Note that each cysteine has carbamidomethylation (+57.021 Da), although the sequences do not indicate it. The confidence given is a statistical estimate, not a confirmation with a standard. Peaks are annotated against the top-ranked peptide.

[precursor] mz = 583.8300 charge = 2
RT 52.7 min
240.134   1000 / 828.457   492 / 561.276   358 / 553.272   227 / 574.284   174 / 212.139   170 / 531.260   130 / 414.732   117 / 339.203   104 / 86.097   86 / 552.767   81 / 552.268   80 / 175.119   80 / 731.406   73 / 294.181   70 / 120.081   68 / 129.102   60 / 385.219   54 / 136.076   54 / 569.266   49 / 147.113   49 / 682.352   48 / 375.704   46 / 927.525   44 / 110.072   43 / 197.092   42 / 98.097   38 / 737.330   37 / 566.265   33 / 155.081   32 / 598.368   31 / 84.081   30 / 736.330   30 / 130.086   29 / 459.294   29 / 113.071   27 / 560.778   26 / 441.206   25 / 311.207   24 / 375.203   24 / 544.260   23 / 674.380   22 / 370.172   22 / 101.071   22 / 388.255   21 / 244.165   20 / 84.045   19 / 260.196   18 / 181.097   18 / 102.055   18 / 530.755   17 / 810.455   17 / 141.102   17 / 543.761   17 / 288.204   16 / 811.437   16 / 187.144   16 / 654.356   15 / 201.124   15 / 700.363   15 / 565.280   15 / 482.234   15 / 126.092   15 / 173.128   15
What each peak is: 147.11 is y1 +K, 260.20 is y2 +L, 388.26 is y3 +Q, 459.29 is y4 +A, 294.18 is y5++ +Q, 674.38 is y6 +S, 731.41 is y7 +G, 828.46 is y8 +P, 414.73 is y8++, 927.53 is y9 +V, 126.09 is b1 +[+26.0157]-V, 240.13 is b2 +N, 339.20 is b3 +V, 129.10 is y1-H2O, 130.09 is y1-NH3, 811.44 is y8-NH3, 98.10 is a1, 212.14 is a2, 311.21 is a3, 155.08 is int(PG), 370.17 is int(PGSQ), 441.21 is int(PGSQA), 569.27 is int(PGSQAQ), 84.05 is immonium Q-NH3, 84.08 is immonium K-NH3, 86.10 is immonium L/I, 101.07 is immonium Q
Call: [+26.0157]-VNVPGSQAQLK
P(correct): 0.90
Not ruled out: nothing close
Explained intensity: 58%; Bond coverage: 10 of 10; Precursor neutral mass: 1165.645 Da

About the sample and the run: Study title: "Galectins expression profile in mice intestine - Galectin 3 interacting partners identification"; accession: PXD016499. Sampled organism(s): Mus musculus. Conditions of this sample: strain: C57BL/6; material: jejunum enterocytes. Proteolysis: trypsin. Fragmentation method: HCD.